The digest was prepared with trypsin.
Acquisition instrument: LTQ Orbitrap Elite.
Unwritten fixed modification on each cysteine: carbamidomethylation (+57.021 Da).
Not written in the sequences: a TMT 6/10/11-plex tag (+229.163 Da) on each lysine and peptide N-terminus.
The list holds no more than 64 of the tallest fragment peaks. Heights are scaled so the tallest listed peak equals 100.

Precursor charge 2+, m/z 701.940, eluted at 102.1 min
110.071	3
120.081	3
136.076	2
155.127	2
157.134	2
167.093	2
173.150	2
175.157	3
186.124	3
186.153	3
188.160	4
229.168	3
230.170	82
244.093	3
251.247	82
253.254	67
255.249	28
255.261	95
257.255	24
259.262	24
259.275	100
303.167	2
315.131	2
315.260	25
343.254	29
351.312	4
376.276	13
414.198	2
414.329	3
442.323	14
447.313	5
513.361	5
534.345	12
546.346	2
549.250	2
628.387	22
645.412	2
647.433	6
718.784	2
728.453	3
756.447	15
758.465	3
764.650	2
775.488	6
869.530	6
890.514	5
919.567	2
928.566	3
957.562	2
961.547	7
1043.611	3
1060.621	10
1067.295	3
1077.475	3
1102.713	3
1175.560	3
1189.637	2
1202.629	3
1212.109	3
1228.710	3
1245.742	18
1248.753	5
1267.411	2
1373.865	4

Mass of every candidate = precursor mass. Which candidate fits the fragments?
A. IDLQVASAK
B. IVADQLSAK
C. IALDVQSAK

Candidate B: IVADQLSAK.

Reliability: firm
Fragment ions: 376.276 is y1 | 447.313 is y2 | 534.345 is y3 | 647.433 is y4 | 775.488 is y5 | 890.514 is y6 | 961.547 is y7 | 1060.621 is y8 | 343.254 is b1 | 442.323 is b2 | 513.361 is b3 | 628.387 is b4 | 756.447 is b5 | 869.530 is b6 | 758.465 is y5-NH3 | 315.260 is a1 | 414.329 is a2 | 728.453 is a5 | 315.131 is ADQ internal | 414.198 is VADQ internal | 230.170 is cleaved tag